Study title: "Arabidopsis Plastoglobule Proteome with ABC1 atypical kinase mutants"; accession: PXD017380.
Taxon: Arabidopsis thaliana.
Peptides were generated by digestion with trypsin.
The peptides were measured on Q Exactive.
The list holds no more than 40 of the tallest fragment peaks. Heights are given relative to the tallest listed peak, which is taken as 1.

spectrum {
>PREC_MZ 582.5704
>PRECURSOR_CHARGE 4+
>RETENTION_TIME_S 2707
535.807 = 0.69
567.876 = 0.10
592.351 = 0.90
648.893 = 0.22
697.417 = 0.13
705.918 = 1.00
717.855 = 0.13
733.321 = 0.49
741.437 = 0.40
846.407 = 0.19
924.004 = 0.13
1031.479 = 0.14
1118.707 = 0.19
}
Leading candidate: TPGFSGADLANLLNEAAILAGRR
Estimated confidence: very likely
Formula: C101H167N31O32
Precursor mass error: +5.6 ppm
Bond coverage: 6 of 22
Order not shown by the fragments: T1-D8, N14-R23
Explained peaks:
535.81 → y(10)++
592.35 → y(11)++
648.89 → y(12)++
705.92 → y(13)++
733.32 → b(8)
741.44 → y(14)++
846.41 → b(9)
1031.48 → b(11)